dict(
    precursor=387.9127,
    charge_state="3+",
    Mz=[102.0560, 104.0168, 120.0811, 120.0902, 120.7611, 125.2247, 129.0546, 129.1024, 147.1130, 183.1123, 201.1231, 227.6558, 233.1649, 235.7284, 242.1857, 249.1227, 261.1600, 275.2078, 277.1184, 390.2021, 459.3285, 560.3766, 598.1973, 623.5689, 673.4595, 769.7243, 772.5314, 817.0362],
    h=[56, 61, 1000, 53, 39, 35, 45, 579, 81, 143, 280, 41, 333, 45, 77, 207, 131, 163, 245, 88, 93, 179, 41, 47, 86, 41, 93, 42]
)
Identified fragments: {"102.06": "immonium E", "120.08": "immonium F", "129.10": "y1-18", "147.11": "y1", "233.16": "a2", "242.19": "int(LK)", "249.12": "int(FE-28)", "261.16": "b2", "275.21": "y2", "277.12": "int(FE)", "390.20": "b3", "459.33": "y4", "560.38": "y5", "673.46": "y6", "772.53": "y7"}
First choice: LFEVITALKK
Est. probability: 99%
Calculated mass: 1160.7169 Da
Error: -0.5 ppm
Share of listed intensity explained: 79%
Protein: Ribose import ATP-binding protein RbsA (rbsA, P36947)
Position in protein: 178-187
Neutral mass: 1160.716 Da

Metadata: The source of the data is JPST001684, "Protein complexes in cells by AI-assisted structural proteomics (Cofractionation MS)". Species of origin: Bacillus subtilis subsp. subtilis str. 168. Recorded for this sample: strain: 168. Digestion was done with trypsin. Spectra from Q Exactive.